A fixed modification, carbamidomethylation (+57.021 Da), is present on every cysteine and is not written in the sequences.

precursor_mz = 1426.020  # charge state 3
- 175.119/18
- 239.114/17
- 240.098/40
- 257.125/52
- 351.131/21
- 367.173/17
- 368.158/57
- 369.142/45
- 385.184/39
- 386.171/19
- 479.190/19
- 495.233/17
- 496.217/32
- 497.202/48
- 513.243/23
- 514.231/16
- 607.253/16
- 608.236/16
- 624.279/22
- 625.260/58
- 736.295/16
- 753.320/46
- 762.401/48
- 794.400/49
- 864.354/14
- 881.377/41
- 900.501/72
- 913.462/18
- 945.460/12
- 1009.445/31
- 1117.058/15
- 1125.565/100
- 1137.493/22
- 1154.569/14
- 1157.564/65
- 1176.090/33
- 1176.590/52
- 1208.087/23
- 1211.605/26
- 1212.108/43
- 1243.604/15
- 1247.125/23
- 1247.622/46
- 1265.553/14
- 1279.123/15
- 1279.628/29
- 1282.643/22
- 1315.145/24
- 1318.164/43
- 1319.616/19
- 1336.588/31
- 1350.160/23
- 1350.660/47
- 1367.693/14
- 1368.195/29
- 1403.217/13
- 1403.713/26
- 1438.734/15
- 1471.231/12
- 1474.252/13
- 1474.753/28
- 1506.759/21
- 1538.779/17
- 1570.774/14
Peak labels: 175.119 y1; 900.501 y7; 794.400 y13^2; 945.460 y16^2; 1157.564 y20^2; 1208.087 y21^2; 1243.604 y22^2; 1279.123 y23^2; 1350.160 y25^2; 369.142 b3; 497.202 b4; 625.260 b5; 753.320 b6; 881.377 b7; 1009.445 b8; 1137.493 b9; 1265.553 b10; 1336.588 b11; 1570.774 y13-NH3; 762.401 y13-CH4SO^2; 913.462 y16-CH4SO^2; 1125.565 y20-CH4SO^2; 1176.090 y21-CH4SO^2; 1211.605 y22-CH4SO^2; 1247.125 y23-CH4SO^2; 1318.164 y25-CH4SO^2; 351.131 b3-H2O; 479.190 b4-H2O; 607.253 b5-H2O; 608.236 b5-NH3; 736.295 b6-NH3; 864.354 b7-NH3; 385.184 internal QQQ; 513.243 internal QQQQ; 1176.590 y21-CH4SO^2 M+1; 1212.108 y22-CH4SO^2 M+1; 1247.622 y23-CH4SO^2 M+1; 1279.628 y23^2 M+1; 1350.660 y25^2 M+1
Likeliest peptide: (-17.03)-QEQQQQQQQQAAAVAAAATPQAQSSQPQSM(+15.99)LDQQRELAR
Reliability: probable
Modified residues: cyclisation to pyroglutamate on the N-terminus and oxidation on M30
Molecular formula: C173H283N59O66S
Cleavages seen: 18 of 38
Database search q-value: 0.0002
Species: Homo sapiens
Order not fixed by the main ion series: Q1-Q3, A12-V14, P20-Q23, S24-Q26, P27-D32, Q33-A38

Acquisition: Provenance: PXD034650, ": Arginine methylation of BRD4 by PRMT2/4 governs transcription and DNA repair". The biological material was derived from Homo sapiens. Conditions of this sample: strain: HEK293T; material: Myc-BRD4 immunoprecipitate gel band; genotype: overexpression of Myc-BRD4. The protein sample was treated with trypsin for digestion. The instrument was Orbitrap Fusion Lumos, and the fragmentation method was HCD.